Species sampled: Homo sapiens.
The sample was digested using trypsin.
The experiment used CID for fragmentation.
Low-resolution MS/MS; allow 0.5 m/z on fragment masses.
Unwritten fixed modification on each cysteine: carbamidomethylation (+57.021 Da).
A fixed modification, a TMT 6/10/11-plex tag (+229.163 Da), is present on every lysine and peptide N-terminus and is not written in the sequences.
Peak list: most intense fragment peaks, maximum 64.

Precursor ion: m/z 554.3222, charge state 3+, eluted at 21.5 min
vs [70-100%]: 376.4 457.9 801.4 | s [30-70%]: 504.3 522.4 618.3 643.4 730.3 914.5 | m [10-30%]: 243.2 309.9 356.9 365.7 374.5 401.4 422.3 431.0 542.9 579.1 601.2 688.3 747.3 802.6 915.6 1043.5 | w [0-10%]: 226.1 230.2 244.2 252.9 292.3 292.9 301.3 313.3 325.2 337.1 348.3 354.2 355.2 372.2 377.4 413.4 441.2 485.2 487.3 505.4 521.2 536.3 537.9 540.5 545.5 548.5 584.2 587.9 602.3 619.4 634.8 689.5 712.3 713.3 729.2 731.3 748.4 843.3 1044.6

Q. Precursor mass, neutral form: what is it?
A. 1659.945 Da. Working: subtract the proton mass 1.00728 from the m/z, then multiply by 3.

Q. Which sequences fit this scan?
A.
1. TLDEILENQK | 0.90

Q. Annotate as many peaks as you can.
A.
309.9	y3++
376.4	y1
377.4	y1 iso1
401.4	b5++
431.0	y5++
457.9	b6++
504.3	y2
505.4	y2 iso1
522.4	b7++
542.9	y7-H2O++
579.1	b8++
601.2	y3-NH3 or y8-NH3++
618.3	y3
619.4	y3 iso1
634.8	b9-H2O++ or b9-NH3++
643.4	b9++
688.3	b4
747.3	y4
748.4	y4 iso1
801.4	b5
802.6	b5 iso1
914.5	b6
915.6	b6 iso1
1043.5	b7
1044.6	b7 iso1

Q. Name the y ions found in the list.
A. y1, y2, y3, y4 and y5.

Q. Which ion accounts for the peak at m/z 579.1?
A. m/z 579.1 is labelled b8++, which refers to the first 8 residues (TLDEILEN), charge 2+.

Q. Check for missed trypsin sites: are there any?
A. No site was missed.